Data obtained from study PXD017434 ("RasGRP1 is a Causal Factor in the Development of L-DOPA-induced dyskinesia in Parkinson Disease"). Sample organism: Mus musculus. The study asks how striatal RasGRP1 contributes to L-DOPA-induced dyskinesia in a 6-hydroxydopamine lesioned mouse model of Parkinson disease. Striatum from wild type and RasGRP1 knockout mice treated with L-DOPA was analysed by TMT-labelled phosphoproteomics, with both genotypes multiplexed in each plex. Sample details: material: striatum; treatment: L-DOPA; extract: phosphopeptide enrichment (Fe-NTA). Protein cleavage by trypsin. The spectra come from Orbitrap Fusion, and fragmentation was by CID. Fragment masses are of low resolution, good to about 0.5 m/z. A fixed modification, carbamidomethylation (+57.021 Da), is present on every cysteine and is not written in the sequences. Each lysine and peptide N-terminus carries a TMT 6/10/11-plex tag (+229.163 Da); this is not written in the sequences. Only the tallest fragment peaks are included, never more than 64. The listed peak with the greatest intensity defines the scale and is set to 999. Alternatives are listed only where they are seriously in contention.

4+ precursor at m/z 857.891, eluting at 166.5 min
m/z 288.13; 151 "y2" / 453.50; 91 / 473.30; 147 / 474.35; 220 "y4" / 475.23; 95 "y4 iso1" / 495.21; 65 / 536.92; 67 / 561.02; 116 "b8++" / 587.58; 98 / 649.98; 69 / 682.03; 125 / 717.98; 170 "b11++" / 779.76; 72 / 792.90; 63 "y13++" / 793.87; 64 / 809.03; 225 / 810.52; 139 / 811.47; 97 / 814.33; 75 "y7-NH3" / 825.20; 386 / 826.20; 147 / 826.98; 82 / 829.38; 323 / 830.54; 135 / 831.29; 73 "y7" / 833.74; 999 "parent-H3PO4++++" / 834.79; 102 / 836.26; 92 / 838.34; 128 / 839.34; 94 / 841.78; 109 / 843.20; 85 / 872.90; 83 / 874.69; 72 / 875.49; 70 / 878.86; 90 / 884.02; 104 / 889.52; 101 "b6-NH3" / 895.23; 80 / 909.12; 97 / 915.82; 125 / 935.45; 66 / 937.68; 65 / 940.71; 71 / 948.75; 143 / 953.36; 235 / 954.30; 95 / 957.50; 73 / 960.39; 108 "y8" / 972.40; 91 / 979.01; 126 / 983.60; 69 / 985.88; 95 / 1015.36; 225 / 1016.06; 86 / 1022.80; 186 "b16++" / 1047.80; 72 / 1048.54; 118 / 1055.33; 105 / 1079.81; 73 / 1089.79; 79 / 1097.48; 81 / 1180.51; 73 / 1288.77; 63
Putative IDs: {"AVQHLQTISNLS(+79.97)ENQAS(+79.97)EEEDELGELR": "60%", "AVQHLQT(+79.97)ISNLSENQAS(+79.97)EEEDELGELR": "10%", "AVQHLQTIS(+79.97)NLSENQAS(+79.97)EEEDELGELR": "10%", "AVQHLQT(+79.97)ISNLS(+79.97)ENQASEEEDELGELR": "5%"}
Localization is not certain.
Precursor neutral mass: 3427.535 Da